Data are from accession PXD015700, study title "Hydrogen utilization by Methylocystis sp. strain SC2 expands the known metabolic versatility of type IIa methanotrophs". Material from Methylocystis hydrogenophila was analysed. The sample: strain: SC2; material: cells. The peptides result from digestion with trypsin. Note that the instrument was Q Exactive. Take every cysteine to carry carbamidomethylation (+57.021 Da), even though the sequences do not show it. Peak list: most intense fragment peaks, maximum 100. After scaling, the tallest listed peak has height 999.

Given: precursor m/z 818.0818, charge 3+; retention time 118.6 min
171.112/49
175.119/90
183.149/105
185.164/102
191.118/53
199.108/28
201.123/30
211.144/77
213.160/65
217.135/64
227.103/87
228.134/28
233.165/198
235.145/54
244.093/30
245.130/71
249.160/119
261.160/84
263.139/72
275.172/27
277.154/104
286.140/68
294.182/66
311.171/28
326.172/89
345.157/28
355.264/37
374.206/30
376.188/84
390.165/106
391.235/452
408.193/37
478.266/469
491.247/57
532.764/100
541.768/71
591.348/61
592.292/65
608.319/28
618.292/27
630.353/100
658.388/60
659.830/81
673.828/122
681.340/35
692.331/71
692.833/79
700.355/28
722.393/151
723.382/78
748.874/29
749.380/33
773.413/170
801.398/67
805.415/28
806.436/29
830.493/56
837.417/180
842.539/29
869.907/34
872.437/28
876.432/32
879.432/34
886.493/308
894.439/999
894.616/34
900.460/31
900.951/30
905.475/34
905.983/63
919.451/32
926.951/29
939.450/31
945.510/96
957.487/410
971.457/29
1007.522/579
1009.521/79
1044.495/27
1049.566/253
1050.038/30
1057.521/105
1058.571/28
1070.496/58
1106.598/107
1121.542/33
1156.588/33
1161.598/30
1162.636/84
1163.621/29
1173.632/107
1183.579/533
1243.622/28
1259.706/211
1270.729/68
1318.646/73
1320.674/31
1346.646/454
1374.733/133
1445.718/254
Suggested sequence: LFM(+15.99)LLHDAPEYVIGDMISPFK
P(correct): 65%
Runners-up: LYMLLHDAPEYVIGDMISPFK 25%
Another sequence also explains some of the peaks.
Observed mass: 2451.224 Da
Matched peaks, assuming the first: 171.112: int. IG, 185.164: int. VI-CO, 199.108: int. PE-CO, 201.123: int. IS, 213.160: int. VI, 217.135: int. MI-CO, 227.103: int. PE, 233.165: a2, 235.145: int. YV-CO, 245.130: int. MI, 261.160: b2, 263.139: int. YV, 277.154: y2-NH3, 286.140: int. IGD, 294.182: y2, 374.206: y3-NH3, 390.165: int. PEY, 391.235: y3, 408.193: b3, 478.266: y4, 591.348: y5, 592.292: b10^2, 673.828: b11^2, 722.393: y6, 837.417: y7, 876.432: y8-H2O, 894.439: y8, 957.487: b8, 1007.522: y9, 1106.598: y10, 1183.579: b10, 1318.646: a11, 1346.646: b11, 1445.718: b12